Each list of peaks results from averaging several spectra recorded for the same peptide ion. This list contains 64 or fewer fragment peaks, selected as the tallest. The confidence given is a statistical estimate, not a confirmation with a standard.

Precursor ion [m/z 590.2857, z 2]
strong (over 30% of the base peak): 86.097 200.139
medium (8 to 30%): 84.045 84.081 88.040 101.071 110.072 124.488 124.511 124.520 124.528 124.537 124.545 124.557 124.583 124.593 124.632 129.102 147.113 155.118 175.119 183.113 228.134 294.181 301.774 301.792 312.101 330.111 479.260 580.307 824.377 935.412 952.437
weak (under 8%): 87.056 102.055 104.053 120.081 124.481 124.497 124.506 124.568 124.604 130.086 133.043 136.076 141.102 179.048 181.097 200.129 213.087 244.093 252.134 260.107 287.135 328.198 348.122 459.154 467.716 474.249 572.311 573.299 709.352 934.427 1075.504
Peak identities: a(2) 200.139, imm L/I 86.097, imm D 88.040, y(7) 824.377, y(8)-NH3 935.412, b(2) 228.134, imm Q 101.071, imm E-H2O 84.045, y(8) 952.437, y(1) 147.113, y(4) 479.260, y(2) 294.181, y(5) 580.307, y(1)-H2O 129.102, imm K-NH3 84.081, y(6) 709.352, y(1)-NH3 130.086, y(8)-H2O 934.427, imm F 120.081, a(1) 87.056, imm E 102.055, internal TGQ 287.135, a(3) 328.198, internal QD 244.093, y(8)-H2O++ 467.716
Candidate: NIQDETGQFK (confidence 0.99)
Intensity explained: 51%; Bond coverage: 7 of 9; Protein: Curli production assembly/transport component CsgG (csgG, P0AEA2); Order not shown by the fragments: N1-I2, G7-Q8

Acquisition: Taxon: Escherichia coli. Fragmentation method: HCD.